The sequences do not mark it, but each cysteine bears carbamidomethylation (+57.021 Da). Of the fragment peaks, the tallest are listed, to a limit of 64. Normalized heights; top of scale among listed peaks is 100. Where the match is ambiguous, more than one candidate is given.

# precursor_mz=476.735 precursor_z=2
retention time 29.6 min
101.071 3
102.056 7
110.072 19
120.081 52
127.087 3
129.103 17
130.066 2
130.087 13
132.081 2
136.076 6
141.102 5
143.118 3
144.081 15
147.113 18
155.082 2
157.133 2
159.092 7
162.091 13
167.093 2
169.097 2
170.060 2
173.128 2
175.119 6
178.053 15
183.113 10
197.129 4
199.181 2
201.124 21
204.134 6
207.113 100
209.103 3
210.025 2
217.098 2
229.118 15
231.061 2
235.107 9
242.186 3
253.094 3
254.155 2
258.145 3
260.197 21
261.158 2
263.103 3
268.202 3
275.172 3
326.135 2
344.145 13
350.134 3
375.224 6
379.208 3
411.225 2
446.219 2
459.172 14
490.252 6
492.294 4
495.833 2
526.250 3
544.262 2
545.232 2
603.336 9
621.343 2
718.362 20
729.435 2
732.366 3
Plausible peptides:
- SFDLDDLK: almost certain
PTMs: none | Molecular formula: C42H65N9O16 | Intensity explained: 65% | Cleavages seen: 6 of 7 | Protein match: Signal recognition particle protein (ffh, A0A291IGD2) | Position in protein: 328-335 | Neutral mass: 951.455 Da | Order not fixed by the main ion series: S1-F2
Identified fragments:
147.113: y1
260.197: y2
375.224: y3
490.252: y4
603.336: y5
718.362: y6
235.107: b2
350.134: b3
129.103: y1-H2O
130.087: y1-NH3
242.186: y2-H2O
217.098: b2-H2O
207.113: a2
201.124: DL-CO internal
229.118: DL internal
231.061: DD internal
263.103: FD internal
344.145: DLD internal
459.172: DLDD internal
120.081: immonium F

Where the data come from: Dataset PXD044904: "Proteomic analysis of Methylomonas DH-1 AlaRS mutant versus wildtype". The biological source of the sample is Methylomonas sp. Sample details: strain: DH-1; material: cells; medium: nitrate mineral salts medium with 20% methane. Protease for the digest: trypsin. Mass spectrometer Q Exactive Plus, fragmentation HCD.